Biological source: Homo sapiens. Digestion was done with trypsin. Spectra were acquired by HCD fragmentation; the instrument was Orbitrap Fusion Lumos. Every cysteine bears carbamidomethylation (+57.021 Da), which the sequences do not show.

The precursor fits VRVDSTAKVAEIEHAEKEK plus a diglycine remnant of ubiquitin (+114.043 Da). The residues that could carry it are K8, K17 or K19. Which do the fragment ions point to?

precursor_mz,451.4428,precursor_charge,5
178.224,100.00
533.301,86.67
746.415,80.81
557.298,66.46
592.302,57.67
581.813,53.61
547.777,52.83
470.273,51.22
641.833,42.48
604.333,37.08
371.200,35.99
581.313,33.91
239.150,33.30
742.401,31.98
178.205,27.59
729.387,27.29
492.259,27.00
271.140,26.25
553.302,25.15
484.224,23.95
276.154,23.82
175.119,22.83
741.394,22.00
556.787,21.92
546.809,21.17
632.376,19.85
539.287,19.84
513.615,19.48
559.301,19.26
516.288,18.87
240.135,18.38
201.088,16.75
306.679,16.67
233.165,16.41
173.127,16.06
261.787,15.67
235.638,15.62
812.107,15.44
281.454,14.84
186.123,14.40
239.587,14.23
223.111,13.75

On the basis of y4 at 533.301, y10++ at 592.302 and y11++ at 641.833, the site that fits is K8, not K17. Localization to K8 is in line with y4 at 533.301, y10++ at 592.302 and y11++ at 641.833; localization to K19 is not. VRVDSTAK[+114.0429]VAEIEHAEKEK, with K8 as the site.

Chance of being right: 99%
Fragment matches:
internal-AE: 201.088
b4++: 235.638
b2-NH3: 239.150
y2: 276.154
y6++: 371.200
b4: 470.273
y8++: 492.259
y4: 533.301
b5-H2O: 539.287
y9-H2O++: 547.777
y9++: 556.787
b5: 557.298
y10++: 592.302
y5: 604.333
y11++: 641.833
b7: 729.387
y6: 741.394